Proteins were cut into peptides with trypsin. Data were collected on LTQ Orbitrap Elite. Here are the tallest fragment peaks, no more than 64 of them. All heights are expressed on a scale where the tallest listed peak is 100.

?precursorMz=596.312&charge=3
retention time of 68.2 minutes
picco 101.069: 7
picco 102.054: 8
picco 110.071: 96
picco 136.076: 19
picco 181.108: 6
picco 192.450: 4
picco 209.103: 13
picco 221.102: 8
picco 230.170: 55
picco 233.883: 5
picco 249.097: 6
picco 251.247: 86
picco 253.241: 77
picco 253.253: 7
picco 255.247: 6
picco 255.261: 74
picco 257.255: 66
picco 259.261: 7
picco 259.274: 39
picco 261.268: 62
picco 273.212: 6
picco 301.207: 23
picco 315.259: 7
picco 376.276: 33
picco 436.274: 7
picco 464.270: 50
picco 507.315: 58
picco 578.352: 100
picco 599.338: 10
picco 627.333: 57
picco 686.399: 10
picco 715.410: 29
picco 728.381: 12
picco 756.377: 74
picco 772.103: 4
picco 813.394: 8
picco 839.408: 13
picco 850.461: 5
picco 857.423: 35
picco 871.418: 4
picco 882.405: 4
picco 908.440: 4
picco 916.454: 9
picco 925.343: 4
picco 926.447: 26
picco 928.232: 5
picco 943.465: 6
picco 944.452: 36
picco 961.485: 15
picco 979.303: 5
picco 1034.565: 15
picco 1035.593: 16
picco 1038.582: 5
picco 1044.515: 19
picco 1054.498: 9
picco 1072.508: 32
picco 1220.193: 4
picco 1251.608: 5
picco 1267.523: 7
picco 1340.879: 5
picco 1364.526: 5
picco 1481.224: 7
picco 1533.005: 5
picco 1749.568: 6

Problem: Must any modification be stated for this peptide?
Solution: Yes, the peptide bears a TMT 6/10/11-plex tag on the N-terminus and a TMT 6/10/11-plex tag on K11.

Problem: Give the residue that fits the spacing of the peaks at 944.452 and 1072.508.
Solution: The gap equals 128.056 and corresponds to glutamine (Q), which has a residue mass of 128.059.

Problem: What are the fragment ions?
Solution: y1 (376.276), y2 (507.315), y3 (578.352), y4 (715.410), b1 (301.207), b2 (464.270), b3 (627.333), b4 (756.377), b5 (857.423), b6 (944.452), b7 (1072.508), b5-H2O (839.408), b6-H2O (926.447), b7-H2O (1054.498), a1 (273.212), a2 (436.274), a3 (599.338), a4 (728.381), a6 (916.454), a7 (1044.515), internal-HA-CO (181.108), internal-HA (209.103), Imm-Q (101.069), Imm-E (102.054), Imm-H (110.071), Imm-Y (136.076), whole tag (230.170)

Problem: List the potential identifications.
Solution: [TMT6plex]-AYYETSQHAMK[TMT6plex] (prob. 99%)

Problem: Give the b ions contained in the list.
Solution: b1, b2, b3, b4, b5, b6 and b7.